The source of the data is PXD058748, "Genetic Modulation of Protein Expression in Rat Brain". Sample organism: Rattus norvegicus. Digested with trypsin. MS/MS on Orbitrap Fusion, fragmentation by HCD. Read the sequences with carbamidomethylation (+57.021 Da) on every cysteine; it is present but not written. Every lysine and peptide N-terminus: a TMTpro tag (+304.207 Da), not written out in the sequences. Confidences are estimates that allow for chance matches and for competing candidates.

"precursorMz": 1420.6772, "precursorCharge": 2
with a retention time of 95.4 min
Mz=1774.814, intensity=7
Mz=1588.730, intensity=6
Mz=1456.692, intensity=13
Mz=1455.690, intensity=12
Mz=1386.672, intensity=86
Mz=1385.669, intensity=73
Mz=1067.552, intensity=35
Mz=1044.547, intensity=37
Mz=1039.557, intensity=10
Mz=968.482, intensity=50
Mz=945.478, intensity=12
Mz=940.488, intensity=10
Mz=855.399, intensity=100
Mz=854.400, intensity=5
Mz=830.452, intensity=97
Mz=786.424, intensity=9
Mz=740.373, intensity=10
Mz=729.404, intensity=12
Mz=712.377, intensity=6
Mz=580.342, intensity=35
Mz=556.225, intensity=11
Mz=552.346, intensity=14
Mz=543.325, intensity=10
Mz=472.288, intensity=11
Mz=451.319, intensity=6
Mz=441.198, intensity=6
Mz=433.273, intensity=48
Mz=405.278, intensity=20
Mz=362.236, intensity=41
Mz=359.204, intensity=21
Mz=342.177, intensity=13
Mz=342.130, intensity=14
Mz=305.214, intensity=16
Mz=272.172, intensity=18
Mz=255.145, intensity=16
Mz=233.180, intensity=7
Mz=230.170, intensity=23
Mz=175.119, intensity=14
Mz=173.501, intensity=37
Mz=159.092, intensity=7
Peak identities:
855.399 → b_5
830.452 → y_7
1386.672 → y_12 iso1
1385.669 → y_12
968.482 → b_6
433.273 → b_2
362.236 → b_1
1044.547 → y_9
580.342 → b_3
1067.552 → b_7
359.204 → y_3
405.278 → a_2
272.172 → y_2
255.145 → y_2-NH3
305.214 → whole tag
342.130 → internal-DPE
552.346 → a_3
175.119 → y_1
342.177 → y_3-NH3
1456.692 → b_10 iso1
1455.690 → b_10
945.478 → y_8
729.404 → y_6
556.225 → internal-PEDVD
472.288 → y_4
543.325 → y_5
940.488 → a_6
740.373 → b_4
1039.557 → a_7
159.092 → Imm-W
712.377 → y_6-NH3
441.198 → internal-PEDV
First choice: GAFCDLVWSDPEDVDTWAISPR
Certainty: 99%
Formula: C121[13C]7H187N29[15N]2O40S | Monoisotopic mass: 2839.3448 Da | Intensity explained: 90% | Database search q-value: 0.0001 | From protein: Serine/threonine-protein phosphatase 6 catalytic subunit (Ppp6c, Q64620) | Observed mass: 2839.340 Da | Order taken from the database: W8-D10, P11-D13